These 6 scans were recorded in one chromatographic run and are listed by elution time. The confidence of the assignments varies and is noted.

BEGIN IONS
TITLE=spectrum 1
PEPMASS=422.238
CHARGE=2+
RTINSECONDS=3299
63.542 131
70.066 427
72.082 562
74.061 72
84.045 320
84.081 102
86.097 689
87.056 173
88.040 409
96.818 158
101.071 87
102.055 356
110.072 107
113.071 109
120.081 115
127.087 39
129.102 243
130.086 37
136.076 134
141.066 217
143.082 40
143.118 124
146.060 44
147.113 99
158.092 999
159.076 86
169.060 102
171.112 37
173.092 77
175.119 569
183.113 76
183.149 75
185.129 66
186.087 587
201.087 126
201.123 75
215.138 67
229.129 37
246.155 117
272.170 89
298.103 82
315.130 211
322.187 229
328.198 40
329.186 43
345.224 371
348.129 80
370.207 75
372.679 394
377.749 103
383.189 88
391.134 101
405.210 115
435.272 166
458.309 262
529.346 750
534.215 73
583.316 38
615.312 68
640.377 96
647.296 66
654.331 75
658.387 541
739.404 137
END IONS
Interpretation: NAEAIVAR
ID confidence: high
Measured neutral mass: 842.461 Da
Identified fragments:
imm(V)	72.082
imm(E-H2O)	84.045
imm(L/I)	86.097
a1	87.056
imm(E)	102.055
internal VA-CO	143.118
a2	158.092
b2-NH3	169.060
internal VA	171.112
internal AE-CO	173.092
y1	175.119
internal AI	185.129
b2	186.087
internal AE	201.087
y2-NH3	229.129
y2	246.155
b3-NH3	298.103
b3	315.130
y3-NH3	328.198
y3	345.224
y4	458.309
y5	529.346
y6-H2O	640.377
y6	658.387

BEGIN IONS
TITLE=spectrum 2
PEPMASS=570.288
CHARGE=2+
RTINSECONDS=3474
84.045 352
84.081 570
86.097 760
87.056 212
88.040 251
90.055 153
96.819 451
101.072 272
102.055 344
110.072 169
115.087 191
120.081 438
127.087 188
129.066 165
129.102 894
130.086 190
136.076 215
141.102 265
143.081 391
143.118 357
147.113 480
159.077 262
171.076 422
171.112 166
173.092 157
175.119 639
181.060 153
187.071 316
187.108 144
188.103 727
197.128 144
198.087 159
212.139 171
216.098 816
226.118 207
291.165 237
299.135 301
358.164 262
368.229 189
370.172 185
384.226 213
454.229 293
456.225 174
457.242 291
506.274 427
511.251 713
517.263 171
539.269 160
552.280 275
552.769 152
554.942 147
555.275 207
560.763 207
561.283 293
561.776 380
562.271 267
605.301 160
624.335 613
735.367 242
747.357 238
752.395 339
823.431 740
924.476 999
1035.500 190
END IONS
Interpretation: NTTAQIGYGSK
ID confidence: high
Measured neutral mass: 1138.561 Da
Identified fragments:
imm(Q-NH3)	84.045
imm(K-NH3)	84.081
imm(L/I)	86.097
a1	87.056
imm(Q)	101.072
y1-H2O	129.102
y1-NH3	130.086
imm(Y)	136.076
internal IG-CO	143.118
y1	147.113
internal IG	171.112
internal TA	173.092
a2	188.103
b2-H2O	198.087
b2	216.098
y3	291.165
b3-H2O	299.135
b4-H2O	370.172
y4	454.229
y5	511.251
parent-H2O^2	561.283
parent-NH3^2	561.776
y6	624.335
y7-NH3	735.367
y7	752.395
y8	823.431
y9	924.476

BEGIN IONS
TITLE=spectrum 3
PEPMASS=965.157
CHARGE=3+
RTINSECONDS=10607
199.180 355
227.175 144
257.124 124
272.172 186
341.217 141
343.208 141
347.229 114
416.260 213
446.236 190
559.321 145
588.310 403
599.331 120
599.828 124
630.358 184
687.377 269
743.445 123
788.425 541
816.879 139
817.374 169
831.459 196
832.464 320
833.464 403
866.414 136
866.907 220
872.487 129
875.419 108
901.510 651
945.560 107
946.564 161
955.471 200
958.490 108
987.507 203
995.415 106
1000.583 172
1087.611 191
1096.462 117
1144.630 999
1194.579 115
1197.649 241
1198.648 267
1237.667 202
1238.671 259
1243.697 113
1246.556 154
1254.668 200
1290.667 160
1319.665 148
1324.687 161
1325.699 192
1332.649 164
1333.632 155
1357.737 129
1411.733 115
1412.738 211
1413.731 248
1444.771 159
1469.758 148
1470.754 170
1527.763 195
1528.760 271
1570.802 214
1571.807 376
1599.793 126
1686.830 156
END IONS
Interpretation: QQIEDYDK[+57.0215]SVSVSNVGSVLTVGDGIAR
ID confidence: very low
Other possibilities: QQIEDYD[+57.0215]KSVSVSNVGSVLTVGDGIAR - very low; QQIED[+57.0215]YDKSVSVSNVGSVLTVGDGIAR - very low; QQIE[+57.0215]DYDKSVSVSNVGSVLTVGDGIAR - very low
The doubt is over which residue is modified.
Measured neutral mass: 2892.449 Da
Identified fragments for the leading candidate:
b2	257.124
y4	416.260
y6	588.310
y7	687.377
y8	788.425
b14-H2O^2	816.879
b14-NH3^2	817.374
b15-H2O^2	866.414
b15-NH3^2	866.907
b15^2	875.419
y9	901.510
y10	1000.583
y11	1087.611
y12	1144.630
y13	1243.697
b10-NH3	1246.556
y14	1357.737
y15	1444.771

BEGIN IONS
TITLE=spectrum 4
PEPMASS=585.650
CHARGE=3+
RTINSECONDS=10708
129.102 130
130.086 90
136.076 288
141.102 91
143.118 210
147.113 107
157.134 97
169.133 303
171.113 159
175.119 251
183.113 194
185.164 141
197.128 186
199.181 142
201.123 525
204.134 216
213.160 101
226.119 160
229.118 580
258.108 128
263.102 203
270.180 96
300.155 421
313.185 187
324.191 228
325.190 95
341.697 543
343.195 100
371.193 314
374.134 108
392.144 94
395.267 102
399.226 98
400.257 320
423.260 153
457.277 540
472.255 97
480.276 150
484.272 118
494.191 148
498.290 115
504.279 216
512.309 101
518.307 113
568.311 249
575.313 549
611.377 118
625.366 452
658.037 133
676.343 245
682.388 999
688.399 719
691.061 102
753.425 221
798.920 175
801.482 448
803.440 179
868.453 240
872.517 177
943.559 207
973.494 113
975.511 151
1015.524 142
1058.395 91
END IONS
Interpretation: unassigned
Measured neutral mass: 1753.928 Da

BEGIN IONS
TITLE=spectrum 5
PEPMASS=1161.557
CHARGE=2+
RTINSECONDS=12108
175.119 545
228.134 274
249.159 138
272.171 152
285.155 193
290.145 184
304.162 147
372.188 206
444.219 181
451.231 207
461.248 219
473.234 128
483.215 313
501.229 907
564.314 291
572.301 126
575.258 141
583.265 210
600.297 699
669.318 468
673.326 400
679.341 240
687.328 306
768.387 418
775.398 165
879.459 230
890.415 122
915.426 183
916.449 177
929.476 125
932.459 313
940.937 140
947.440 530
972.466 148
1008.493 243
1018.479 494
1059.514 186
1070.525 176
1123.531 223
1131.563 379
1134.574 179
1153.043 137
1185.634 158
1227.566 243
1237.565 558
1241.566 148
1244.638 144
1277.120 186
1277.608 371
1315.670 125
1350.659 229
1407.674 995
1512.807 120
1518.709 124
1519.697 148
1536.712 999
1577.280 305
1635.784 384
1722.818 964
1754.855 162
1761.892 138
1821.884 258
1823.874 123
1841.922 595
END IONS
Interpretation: [+57.0215]-LGGSEVSVEGLNDESLDLFER
ID confidence: medium
Measured neutral mass: 2321.099 Da
Identified fragments:
y1	175.119
b2	228.134
b3	285.155
y2	304.162
b4	372.188
y3	451.231
a5	473.234
b5-H2O	483.215
b5	501.229
y4	564.314
a6	572.301
b6	600.297
b7-H2O	669.318
y5	679.341
b7	687.328
b8-H2O	768.387
y6-NH3	775.398
y7	879.459
b10	972.466
y8	1008.493
y9	1123.531
parent-NH3^2	1153.043
y10	1237.565
y11	1350.659
y12	1407.674
y13-H2O	1518.709
y13-NH3	1519.697
y13	1536.712
y14	1635.784
y15	1722.818
y16	1821.884

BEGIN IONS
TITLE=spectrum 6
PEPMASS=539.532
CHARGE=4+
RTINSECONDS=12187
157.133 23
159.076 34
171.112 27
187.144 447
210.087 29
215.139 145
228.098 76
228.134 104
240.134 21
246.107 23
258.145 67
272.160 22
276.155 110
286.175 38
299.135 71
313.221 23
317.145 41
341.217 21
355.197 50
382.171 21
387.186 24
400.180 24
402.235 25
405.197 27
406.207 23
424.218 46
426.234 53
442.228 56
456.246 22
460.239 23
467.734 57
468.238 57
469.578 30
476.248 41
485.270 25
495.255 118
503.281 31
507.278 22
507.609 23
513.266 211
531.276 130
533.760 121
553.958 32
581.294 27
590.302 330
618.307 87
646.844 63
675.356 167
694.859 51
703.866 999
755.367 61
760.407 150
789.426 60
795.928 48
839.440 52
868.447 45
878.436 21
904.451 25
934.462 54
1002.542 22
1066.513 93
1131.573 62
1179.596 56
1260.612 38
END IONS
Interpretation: unassigned
Measured neutral mass: 2154.099 Da

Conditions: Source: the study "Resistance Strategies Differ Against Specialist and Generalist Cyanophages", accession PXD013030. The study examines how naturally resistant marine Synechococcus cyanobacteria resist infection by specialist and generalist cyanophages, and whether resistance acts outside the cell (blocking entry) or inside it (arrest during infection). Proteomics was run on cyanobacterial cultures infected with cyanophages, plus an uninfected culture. Experimental condition: organism: Synechococcus; treatment: uninfected. The digest was prepared with trypsin. Run on Q Exactive, fragmented with HCD.